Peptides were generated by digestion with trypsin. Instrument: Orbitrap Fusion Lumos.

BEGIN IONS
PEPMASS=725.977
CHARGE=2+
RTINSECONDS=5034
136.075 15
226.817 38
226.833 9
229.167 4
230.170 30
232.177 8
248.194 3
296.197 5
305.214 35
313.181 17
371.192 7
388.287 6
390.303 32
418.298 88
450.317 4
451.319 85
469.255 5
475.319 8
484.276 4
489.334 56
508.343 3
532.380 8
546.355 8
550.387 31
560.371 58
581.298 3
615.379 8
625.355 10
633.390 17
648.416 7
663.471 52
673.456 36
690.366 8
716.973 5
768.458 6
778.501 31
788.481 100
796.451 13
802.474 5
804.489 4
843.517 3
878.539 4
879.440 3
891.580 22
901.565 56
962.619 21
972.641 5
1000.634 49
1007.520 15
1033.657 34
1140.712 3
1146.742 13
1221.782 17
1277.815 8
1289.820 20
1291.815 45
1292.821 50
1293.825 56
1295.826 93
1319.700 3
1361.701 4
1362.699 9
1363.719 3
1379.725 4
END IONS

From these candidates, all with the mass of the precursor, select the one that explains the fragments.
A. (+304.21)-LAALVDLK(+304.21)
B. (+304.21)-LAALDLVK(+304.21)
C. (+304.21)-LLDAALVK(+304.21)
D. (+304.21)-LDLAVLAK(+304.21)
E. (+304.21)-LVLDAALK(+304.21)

B

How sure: 99%
Identified fragments:
| m/z | ion |
|---|---|
| 305.214 | whole tag |
| 371.192 | int. AALD |
| 390.303 | a(1) |
| 418.298 | b(1) |
| 451.319 | y(1) |
| 489.334 | b(2) |
| 532.380 | a(3) |
| 550.387 | y(2) |
| 560.371 | b(3) |
| 663.471 | y(3) |
| 673.456 | b(4) |
| 716.973 | precursor-H2O^2 |
| 778.501 | y(4) |
| 788.481 | b(5) |
| 891.580 | y(5) |
| 901.565 | b(6) |
| 962.619 | y(6) |
| 972.641 | a(7) |
| 1000.634 | b(7) |
| 1033.657 | y(7) |